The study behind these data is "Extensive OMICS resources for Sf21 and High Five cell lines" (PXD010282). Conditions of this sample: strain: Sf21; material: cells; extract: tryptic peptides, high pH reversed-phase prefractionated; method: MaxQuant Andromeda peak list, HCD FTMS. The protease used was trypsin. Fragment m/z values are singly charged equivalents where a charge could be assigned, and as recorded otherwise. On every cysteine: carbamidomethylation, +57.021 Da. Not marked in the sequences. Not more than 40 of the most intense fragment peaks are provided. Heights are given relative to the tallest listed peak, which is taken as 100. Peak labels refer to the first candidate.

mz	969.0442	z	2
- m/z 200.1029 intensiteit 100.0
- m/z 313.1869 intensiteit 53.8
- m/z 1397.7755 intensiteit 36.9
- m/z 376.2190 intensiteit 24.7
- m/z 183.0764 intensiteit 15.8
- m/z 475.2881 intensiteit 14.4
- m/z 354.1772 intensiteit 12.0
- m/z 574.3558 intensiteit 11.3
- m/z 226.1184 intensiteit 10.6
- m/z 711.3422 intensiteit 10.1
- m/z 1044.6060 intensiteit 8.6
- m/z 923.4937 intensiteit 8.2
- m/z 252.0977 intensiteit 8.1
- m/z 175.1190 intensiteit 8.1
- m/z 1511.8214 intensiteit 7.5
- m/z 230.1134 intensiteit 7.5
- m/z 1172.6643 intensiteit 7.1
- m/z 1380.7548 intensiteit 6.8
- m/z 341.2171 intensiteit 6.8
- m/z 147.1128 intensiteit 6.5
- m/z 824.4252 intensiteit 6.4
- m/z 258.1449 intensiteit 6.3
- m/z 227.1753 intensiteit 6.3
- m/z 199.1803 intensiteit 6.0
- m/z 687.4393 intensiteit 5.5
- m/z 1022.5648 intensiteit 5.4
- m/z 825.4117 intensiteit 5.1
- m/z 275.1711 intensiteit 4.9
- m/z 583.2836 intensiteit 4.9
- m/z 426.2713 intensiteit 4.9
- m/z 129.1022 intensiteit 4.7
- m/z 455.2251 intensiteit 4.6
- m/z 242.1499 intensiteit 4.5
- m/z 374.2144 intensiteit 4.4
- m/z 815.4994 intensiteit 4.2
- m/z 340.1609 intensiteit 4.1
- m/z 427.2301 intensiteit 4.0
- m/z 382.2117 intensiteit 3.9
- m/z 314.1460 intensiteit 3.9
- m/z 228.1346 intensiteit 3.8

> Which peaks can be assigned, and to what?
129.1022 y1-18; 147.1128 y1; 183.0764 b2-17; 199.1803 int II-28; 200.1029 b2; 226.1184 int PQ; 227.1753 int II; 228.1346 int IN; 230.1134 int QT; 242.1499 int QI; 258.1449 y2-17; 275.1711 y2; 313.1869 b3; 340.1609 int NPQ; 341.2171 int IIN; 354.1772 int PQQ; 376.2190 y3; 426.2713 b4; 455.2251 int PQQT; 475.2881 y4; 574.3558 y5; 583.2836 int PQQTQ; 687.4393 y6; 711.3422 int PQQTQQ; 815.4994 y7; 1044.6060 y9; 1172.6643 y10; 1380.7548 y12-17; 1397.7755 y12; 1511.8214 y13

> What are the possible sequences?
AQIINPQQTQQIVVTQK (high, 99%)